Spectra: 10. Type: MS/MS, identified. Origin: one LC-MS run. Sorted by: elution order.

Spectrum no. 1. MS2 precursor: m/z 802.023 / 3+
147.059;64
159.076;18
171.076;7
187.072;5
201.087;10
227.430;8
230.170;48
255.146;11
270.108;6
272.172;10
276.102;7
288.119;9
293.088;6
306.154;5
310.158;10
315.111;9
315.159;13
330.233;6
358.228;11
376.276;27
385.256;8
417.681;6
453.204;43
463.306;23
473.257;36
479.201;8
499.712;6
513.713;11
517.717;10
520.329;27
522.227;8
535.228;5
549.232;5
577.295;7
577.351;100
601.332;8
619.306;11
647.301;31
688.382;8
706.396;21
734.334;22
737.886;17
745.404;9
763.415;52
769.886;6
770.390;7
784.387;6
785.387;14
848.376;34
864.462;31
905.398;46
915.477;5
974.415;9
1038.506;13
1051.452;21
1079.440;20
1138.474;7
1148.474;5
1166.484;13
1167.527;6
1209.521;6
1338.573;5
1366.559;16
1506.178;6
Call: [+229.1629]-QDC[+71.0371]SNGC[+71.0371]SAEC[+71.0371]TGEGGSK[+229.1629]
P(correct): 90%
Other candidates: nothing close
Protein match: Isoform 5 of Branched-chain-amino-acid aminotransferase, cytosolic (BCAT1, P54687-5)
Protein positions: 14-31
Organism: Homo sapiens
Assigned peaks: int(SA) = 159.076, int(GE) = 187.072, int(AE) = 201.087, cleaved tag = 230.170, int(SAE-18) = 270.108, int(C[+71.0371]T) = 276.102, int(SAE) = 288.119, a1 = 330.233, b1 = 358.228, y1 = 376.276, y2 = 463.306, b2 = 473.257, y3 = 520.329, y4 = 577.351, a3 = 619.306, b3 = 647.301, y5-18 = 688.382, y5 = 706.396, b4 = 734.334, y6-18 = 745.404, y6 = 763.415, b5 = 848.376, y7 = 864.462, b6 = 905.398, y8 = 1038.506, a7 = 1051.452, b7 = 1079.440, a8 = 1138.474, b8-18 = 1148.474, b8 = 1166.484, b10 = 1366.559

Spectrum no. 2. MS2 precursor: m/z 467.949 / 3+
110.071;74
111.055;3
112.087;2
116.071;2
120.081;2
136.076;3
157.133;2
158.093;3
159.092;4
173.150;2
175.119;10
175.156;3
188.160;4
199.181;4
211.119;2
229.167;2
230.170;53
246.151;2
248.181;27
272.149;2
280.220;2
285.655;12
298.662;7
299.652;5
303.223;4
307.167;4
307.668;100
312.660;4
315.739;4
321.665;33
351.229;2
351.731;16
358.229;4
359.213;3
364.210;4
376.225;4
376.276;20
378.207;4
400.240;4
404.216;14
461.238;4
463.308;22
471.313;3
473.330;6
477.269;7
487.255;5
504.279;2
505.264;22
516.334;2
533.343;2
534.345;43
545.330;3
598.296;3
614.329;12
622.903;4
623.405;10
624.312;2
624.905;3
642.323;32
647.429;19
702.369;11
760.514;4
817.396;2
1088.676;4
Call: [+229.1629]-C[+71.0371]THLIASK[+229.1629]
P(correct): 90%
Other candidates: nothing close
Protein match: PAX-interacting protein 1 (PAXIP1, Q6ZW49)
Protein positions: 900-907
Organism: Homo sapiens
Assigned peaks: imm(H) = 110.071, cleaved tag = 230.170, b3-18^2 = 312.660, b3^2 = 321.665, a1 = 376.225, y1 = 376.276, b4^2 = 378.207, b1 = 404.216, y2 = 463.308, a2 = 477.269, b2-18 = 487.255, b2 = 505.264, y3-18 = 516.334, y3 = 534.345, a3 = 614.329, b3-18 = 624.312, b3 = 642.323, y4 = 647.429, y5 = 760.514

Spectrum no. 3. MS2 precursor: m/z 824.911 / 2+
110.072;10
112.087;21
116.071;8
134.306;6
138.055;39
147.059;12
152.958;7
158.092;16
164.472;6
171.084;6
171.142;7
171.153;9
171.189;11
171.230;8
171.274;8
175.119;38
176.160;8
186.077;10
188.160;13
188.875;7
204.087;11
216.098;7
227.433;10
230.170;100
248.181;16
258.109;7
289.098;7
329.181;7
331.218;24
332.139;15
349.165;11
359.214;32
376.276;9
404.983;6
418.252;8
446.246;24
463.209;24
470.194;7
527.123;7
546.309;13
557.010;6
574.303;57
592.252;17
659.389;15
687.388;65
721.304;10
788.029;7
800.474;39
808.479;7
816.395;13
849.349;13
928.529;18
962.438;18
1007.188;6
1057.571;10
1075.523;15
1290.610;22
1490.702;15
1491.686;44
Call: [+229.1629]-ESQLLQEENC[+71.0371]R
P(correct): 90%
Other candidates: nothing close
Protein match: Sterile alpha motif domain-containing protein 9-like (SAMD9L, Q8IVG5)
Protein positions: 1319-1329
Organism: Homo sapiens
Assigned peaks: imm(R-17) = 112.087, y1-17 = 158.092, y1 = 175.119, int(SQ) = 216.098, cleaved tag = 230.170, int(QE) = 258.109, int(NC[+71.0371]) = 289.098, int(SQL) = 329.181, a1 = 331.218, y2-17 = 332.139, y2 = 349.165, b1 = 359.214, a2 = 418.252, b2 = 446.246, y3 = 463.209, a3 = 546.309, b3 = 574.303, y4 = 592.252, a4 = 659.389, b4 = 687.388, b5 = 800.474, prec-17^2 = 816.395, y6 = 849.349, b6 = 928.529, y7 = 962.438, b7 = 1057.571, y8 = 1075.523, y10 = 1290.610

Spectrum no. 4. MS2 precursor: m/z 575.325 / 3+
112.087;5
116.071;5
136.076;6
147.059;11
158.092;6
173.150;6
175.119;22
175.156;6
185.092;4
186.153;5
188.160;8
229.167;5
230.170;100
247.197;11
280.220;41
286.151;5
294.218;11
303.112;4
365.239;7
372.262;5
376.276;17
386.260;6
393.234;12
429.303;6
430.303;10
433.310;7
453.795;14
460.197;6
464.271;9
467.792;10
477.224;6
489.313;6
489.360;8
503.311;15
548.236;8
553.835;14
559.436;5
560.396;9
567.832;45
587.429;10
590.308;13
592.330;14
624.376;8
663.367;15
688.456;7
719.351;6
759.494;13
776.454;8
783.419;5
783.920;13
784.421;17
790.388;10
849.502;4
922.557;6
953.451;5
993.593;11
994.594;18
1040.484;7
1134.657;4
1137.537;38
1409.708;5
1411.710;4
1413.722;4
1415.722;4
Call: [+229.1629]-K[+229.1629]PSYAEIC[+71.0371]QR
P(correct): 90%
Other candidates: nothing close
Protein match: La-related protein 4B (LARP4B, Q92615)
Protein positions: 647-656
Organism: Homo sapiens
Assigned peaks: imm(R-17) = 112.087, imm(Y) = 136.076, y1-17 = 158.092, y1 = 175.119, cleaved tag = 230.170, y2-17 = 286.151, b1^2 = 294.218, b3^2 = 386.260, y3-17 = 460.197, b4^2 = 467.792, y3 = 477.224, b5^2 = 503.311, int(PSYAE) = 548.236, a1 = 559.436, b6^2 = 567.832, b1 = 587.429, y4 = 590.308, b7^2 = 624.376, y5 = 719.351, y6 = 790.388, y7 = 953.451, y8 = 1040.484, b6 = 1134.657, y9 = 1137.537

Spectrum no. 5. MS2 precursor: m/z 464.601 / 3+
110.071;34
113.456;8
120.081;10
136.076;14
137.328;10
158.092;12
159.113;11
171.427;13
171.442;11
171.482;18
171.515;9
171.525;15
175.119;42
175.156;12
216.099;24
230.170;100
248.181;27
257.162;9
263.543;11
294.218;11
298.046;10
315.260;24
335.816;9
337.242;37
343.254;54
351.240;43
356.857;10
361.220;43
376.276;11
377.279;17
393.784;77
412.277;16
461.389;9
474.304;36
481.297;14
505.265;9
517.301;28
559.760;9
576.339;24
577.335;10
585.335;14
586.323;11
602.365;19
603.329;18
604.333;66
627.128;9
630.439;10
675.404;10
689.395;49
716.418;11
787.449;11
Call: [+229.1629]-IC[+71.0371]SVSQISVR
P(correct): 90%
Other candidates: nothing close
Protein match: Trafficking protein particle complex subunit 9 (TRAPPC9, Q96Q05)
Protein positions: 38-47
Organism: Homo sapiens
Assigned peaks: y1-17 = 158.092, y1 = 175.119, cleaved tag = 230.170, y2-17 = 257.162, a1 = 315.260, b1 = 343.254, y3 = 361.220, y4 = 474.304, b2 = 517.301, a3 = 576.339, y5-17 = 585.335, b3-18 = 586.323, y5 = 602.365, b3 = 604.333, y6 = 689.395

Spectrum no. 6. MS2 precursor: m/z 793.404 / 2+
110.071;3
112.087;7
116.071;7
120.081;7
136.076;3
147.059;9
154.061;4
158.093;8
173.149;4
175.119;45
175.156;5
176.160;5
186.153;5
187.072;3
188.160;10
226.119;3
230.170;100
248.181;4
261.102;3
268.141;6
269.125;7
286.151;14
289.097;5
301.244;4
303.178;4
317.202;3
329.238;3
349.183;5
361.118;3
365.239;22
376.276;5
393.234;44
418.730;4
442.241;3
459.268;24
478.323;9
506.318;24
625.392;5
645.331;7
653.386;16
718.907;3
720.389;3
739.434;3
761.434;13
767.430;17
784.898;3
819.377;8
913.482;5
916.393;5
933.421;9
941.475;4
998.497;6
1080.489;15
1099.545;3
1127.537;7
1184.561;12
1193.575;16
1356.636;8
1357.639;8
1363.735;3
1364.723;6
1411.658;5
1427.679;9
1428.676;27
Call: [+229.1629]-YLFNC[+71.0371]GEGVQR
P(correct): 90%
Other candidates: nothing close
Protein match: Zinc phosphodiesterase ELAC protein 2 (ELAC2, Q9BQ52)
Protein positions: 83-93
Organism: Homo sapiens
Assigned peaks: imm(R-17) = 112.087, imm(F) = 120.081, imm(Y) = 136.076, y1-17 = 158.093, y1 = 175.119, int(GE) = 187.072, cleaved tag = 230.170, int(NC[+71.0371]-28) = 261.102, y2-17 = 286.151, int(NC[+71.0371]) = 289.097, y2 = 303.178, int(C[+71.0371]GE) = 361.118, a1 = 365.239, b1 = 393.234, y4-17 = 442.241, y4 = 459.268, a2 = 478.323, b2 = 506.318, a3 = 625.392, y6 = 645.331, b3 = 653.386, a4 = 739.434, b4 = 767.430, prec-17^2 = 784.898, y7 = 819.377, a5 = 913.482, y8-17 = 916.393, y8 = 933.421, b5 = 941.475, b6 = 998.497, y9 = 1080.489, a7 = 1099.545, b7 = 1127.537, b8 = 1184.561, y10 = 1193.575

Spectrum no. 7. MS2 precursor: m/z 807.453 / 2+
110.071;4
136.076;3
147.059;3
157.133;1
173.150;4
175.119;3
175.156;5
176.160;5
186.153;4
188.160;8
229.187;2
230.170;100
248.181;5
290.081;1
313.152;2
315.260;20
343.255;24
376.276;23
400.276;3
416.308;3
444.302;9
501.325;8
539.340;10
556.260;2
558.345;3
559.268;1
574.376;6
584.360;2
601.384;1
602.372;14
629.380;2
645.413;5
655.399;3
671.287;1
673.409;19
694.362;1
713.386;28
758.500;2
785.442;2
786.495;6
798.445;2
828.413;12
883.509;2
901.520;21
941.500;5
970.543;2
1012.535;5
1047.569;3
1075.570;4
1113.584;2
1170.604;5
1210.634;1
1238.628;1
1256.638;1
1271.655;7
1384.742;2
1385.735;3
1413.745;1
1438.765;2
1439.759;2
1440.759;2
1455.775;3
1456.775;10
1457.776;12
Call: [+229.1629]-LTGTAIDC[+71.0371]YK[+229.1629]
P(correct): 90%
Other candidates: nothing close
Protein match: Pre-mRNA-splicing factor 38A (PRPF38A, Q8NAV1)
Protein positions: 109-118
Organism: Homo sapiens
Assigned peaks: imm(Y) = 136.076, cleaved tag = 230.170, int(DC[+71.0371]) = 290.081, a1 = 315.260, b1 = 343.255, y1 = 376.276, a2 = 416.308, b2 = 444.302, b3 = 501.325, y2 = 539.340, a4 = 574.376, b4-18 = 584.360, b4 = 602.372, a5 = 645.413, b5-18 = 655.399, b5 = 673.409, y3 = 713.386, a6 = 758.500, b6 = 786.495, prec-18^2 = 798.445, y4 = 828.413, b7-18 = 883.509, b7 = 901.520, y5 = 941.500, y6 = 1012.535, a8 = 1047.569, b8 = 1075.570, y7 = 1113.584, y8 = 1170.604, a9 = 1210.634, b9 = 1238.628, y9 = 1271.655

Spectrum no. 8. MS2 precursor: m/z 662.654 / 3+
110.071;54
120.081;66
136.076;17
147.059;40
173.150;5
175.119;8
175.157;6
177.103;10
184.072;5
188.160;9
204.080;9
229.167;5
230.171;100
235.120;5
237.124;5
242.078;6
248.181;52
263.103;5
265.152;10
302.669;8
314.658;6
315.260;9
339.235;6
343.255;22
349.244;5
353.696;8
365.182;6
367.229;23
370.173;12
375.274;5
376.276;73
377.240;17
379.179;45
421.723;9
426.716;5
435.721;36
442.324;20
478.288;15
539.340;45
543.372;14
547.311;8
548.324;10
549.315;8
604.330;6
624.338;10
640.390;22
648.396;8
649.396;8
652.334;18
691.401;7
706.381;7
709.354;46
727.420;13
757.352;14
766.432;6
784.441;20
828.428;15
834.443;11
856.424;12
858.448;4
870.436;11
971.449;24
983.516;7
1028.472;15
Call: [+229.1629]-FTC[+71.0371]GFDGC[+71.0371]GSTYK[+229.1629]
P(correct): 90%
Other candidates: nothing close
Protein match: Zinc finger protein Rlf (RLF, Q13129)
Protein positions: 954-966
Organism: Homo sapiens
Assigned peaks: imm(F) = 120.081, imm(Y) = 136.076, cleaved tag = 230.171, a1 = 349.244, y1 = 376.276, b1 = 377.240, b2 = 478.288, y2 = 539.340, a3 = 624.338, y3 = 640.390, b3 = 652.334, b4 = 709.354, y4 = 727.420, y5-18 = 766.432, y5 = 784.441, a5 = 828.428, b5 = 856.424, b6 = 971.449, b7 = 1028.472

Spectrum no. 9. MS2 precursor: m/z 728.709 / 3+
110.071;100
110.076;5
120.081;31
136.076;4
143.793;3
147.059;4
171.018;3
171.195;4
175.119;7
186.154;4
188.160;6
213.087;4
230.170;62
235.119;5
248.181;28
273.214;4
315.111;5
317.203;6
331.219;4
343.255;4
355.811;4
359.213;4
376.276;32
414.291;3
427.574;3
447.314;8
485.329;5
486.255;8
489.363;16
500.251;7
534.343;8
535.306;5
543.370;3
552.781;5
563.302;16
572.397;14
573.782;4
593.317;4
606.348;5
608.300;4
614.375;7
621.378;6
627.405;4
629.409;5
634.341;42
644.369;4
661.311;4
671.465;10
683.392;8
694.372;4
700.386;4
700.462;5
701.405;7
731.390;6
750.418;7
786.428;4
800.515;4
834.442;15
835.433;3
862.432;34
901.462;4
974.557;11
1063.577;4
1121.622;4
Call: [+229.1629]-FGEAPMHFC[+71.0371]EVM[+15.9949]LK[+229.1629]
P(correct): 90%
Other candidates: nothing close
Protein match: Anaphase-promoting complex subunit 2 (ANAPC2, Q9UJX6)
Protein positions: 549-562
Organism: Homo sapiens
Assigned peaks: imm(H) = 110.071, imm(F) = 120.081, cleaved tag = 230.170, y1 = 376.276, y2 = 489.363, b7^2 = 500.251, a3 = 535.306, b3 = 563.302, y3-64 = 572.397, b8^2 = 573.782, y7^2 = 593.317, a4 = 606.348, b4 = 634.341, y4-64 = 671.465, b5 = 731.390, a6 = 834.442, b6 = 862.432, y6-64 = 974.557, y7-64 = 1121.622

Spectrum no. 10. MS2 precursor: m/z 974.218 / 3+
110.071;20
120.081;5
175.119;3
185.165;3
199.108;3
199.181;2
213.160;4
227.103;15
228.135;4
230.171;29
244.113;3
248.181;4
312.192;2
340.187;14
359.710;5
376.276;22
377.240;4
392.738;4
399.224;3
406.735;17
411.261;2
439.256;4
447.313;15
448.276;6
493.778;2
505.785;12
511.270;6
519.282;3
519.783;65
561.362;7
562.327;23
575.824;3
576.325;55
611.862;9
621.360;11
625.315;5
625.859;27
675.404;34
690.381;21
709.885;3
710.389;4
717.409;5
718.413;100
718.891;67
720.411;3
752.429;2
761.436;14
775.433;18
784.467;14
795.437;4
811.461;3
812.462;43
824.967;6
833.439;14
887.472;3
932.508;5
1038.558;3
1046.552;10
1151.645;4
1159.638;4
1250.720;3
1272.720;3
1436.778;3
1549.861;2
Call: [+229.1629]-FALNHPELVEGLVLINVDPC[+71.0371]AK[+229.1629]
P(correct): 90%
Other candidates: nothing close
Protein match: Protein NDRG3 (NDRG3, Q9UGV2)
Protein positions: 147-168
Organism: Homo sapiens
Assigned peaks: imm(H) = 110.071, imm(F) = 120.081, int(LV-28) = 185.165, int(PE-28) = 199.108, int(LV) = 213.160, int(PE) = 227.103, int(LN) = 228.135, cleaved tag = 230.171, int(PEL) = 340.187, y4^2 = 359.710, y1 = 376.276, b1 = 377.240, int(LVEG) = 399.224, b5^2 = 406.735, int(PELV) = 439.256, y2 = 447.313, b2 = 448.276, b7-17^2 = 511.270, b7^2 = 519.783, b3 = 561.362, b8^2 = 576.325, y3 = 621.360, b9^2 = 625.859, b4 = 675.404, b10^2 = 690.381, b11-18^2 = 709.885, b11-18^2 iso1 = 710.389, y4 = 718.413, b11^2 = 718.891, b12^2 = 775.433, a5 = 784.467, b5-17 = 795.437, b5 = 812.462, b13^2 = 824.967, y5 = 833.439, y6 = 932.508, b7 = 1038.558, y7 = 1046.552, b8 = 1151.645, y8 = 1159.638, b9 = 1250.720, y9 = 1272.720, b11 = 1436.778, b12 = 1549.861

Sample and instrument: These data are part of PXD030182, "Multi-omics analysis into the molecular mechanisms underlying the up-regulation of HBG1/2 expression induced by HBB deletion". Origin (species): Homo sapiens. The study asks how homozygous knockout of HBB in the human erythroid progenitor cell line HUDEP2 leads to up-regulation of HBG1/2 (fetal globin). Wild-type and HBB-knockout cells (three biological replicates each) were compared by ATAC-seq, RNA-seq, TMT-labelled proteomics and TiO2-enriched phosphoproteomics. Experimental condition: strain: HUDEP2; material: cells; mixed conditions: wild type and HBB knockout. Enzymatic digestion was performed using trypsin. Tandem mass spectra were obtained on LTQ Orbitrap by means of HCD fragmentation.